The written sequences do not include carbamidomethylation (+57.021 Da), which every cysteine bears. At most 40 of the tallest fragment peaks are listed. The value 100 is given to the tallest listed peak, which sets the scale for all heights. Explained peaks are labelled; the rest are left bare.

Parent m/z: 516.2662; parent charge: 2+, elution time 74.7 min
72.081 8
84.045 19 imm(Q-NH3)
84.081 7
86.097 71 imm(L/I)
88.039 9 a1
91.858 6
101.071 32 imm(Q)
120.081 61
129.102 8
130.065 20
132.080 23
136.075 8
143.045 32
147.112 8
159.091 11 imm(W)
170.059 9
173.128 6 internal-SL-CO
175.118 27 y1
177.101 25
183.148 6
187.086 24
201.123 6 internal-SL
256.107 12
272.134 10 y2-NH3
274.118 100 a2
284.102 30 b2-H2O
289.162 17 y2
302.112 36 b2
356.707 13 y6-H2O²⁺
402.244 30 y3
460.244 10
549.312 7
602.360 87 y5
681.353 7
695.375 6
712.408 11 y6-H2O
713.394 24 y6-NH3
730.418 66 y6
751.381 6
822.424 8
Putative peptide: DWQSLLNR, 99%
Calculated monoisotopic mass: 1030.5196 Da | Error: -1.7 ppm | Matched intensity: 67% | Order not shown by the fragments: D1-W2, S4-L5

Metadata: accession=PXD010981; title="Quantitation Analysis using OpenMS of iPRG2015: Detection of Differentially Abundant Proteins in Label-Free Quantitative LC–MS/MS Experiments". The sample analysed here came from Saccharomyces cerevisiae. The sample: strain: S288c (ATCC 204508); material: tryptic digest of whole cells with spiked-in protein digests; spike-in mixture: sample 1. Cleaved with trypsin. Spectra were recorded on Q Exactive using HCD fragmentation.